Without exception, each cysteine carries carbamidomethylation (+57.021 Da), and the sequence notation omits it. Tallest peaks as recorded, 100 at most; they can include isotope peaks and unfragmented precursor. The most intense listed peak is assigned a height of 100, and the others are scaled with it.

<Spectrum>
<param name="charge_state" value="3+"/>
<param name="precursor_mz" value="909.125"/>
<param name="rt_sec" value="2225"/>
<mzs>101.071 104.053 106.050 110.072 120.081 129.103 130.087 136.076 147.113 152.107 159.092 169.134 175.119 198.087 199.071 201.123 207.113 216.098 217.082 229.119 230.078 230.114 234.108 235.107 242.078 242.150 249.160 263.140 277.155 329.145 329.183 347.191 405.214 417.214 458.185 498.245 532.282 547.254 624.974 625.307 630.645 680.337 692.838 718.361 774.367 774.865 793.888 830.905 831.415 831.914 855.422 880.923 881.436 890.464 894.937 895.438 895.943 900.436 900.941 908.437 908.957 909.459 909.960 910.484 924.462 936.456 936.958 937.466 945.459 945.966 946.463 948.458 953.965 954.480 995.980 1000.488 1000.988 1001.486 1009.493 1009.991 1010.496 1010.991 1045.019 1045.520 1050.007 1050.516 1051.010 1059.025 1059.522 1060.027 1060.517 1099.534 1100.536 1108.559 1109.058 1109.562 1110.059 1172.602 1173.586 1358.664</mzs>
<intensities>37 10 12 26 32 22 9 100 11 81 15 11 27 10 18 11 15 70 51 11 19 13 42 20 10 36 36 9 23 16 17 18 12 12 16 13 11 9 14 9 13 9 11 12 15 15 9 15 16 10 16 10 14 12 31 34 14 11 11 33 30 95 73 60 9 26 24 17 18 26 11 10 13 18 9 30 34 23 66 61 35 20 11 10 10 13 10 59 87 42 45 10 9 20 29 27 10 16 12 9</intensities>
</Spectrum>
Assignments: 101.071 = immonium Q; 106.050 = y1; 110.072 = immonium H; 136.076 = immonium Y; 216.098 = y2-H2O; 217.082 = y2-NH3; 234.108 = y2; 329.183 = y3-H2O; 347.191 = y3; 405.214 = YLQ internal; 692.838 = b14(2+); 774.367 = b15(2+); 774.865 = b15(2+) M+1; 830.905 = b16(2+); 894.937 = b17(2+); 895.438 = b17(2+) M+1; 895.943 = b17(2+) M+2; 936.456 = b18-H2O(2+); 936.958 = b18-H2O(2+) M+1; 937.466 = b18-H2O(2+) M+2; 945.459 = b18(2+); 945.966 = b18(2+) M+1; 946.463 = b18(2+) M+2; 948.458 = b10; 1000.488 = b19-H2O(2+); 1000.988 = b19-H2O(2+) M+1; 1001.486 = b19-H2O(2+) M+2; 1009.493 = b19(2+); 1009.991 = b19(2+) M+1; 1010.496 = b19(2+) M+2; 1010.991 = b19(2+) M+3; 1050.007 = b20-H2O(2+); 1050.516 = b20-H2O(2+) M+1; 1051.010 = b20-H2O(2+) M+2; 1059.025 = b20(2+); 1059.522 = b20(2+) M+1; 1060.027 = b20(2+) M+2; 1108.559 = b21(2+); 1109.058 = b21(2+) M+1; 1109.562 = b21(2+) M+2; 1110.059 = b21(2+) M+3
Candidate sequences:
- SGIGGADGK[Crotonyl]HGLHEYLQTQVVYLQS - 0.99
Mods: crotonylation on K9
Chemical formula: C121H185N33O39
Calculated monoisotopic mass: 2724.3507 Da
Explained intensity: 51%
Backbone bonds with an ion: 12 of 24
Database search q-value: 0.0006
Protein match: Lactaldehyde dehydrogenase (aldA, P25553)
Protein positions: 455-479

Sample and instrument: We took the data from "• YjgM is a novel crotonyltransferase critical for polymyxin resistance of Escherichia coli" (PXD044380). The sample originates from Escherichia coli. The protease used was trypsin. Spectra were recorded on Q Exactive using HCD fragmentation.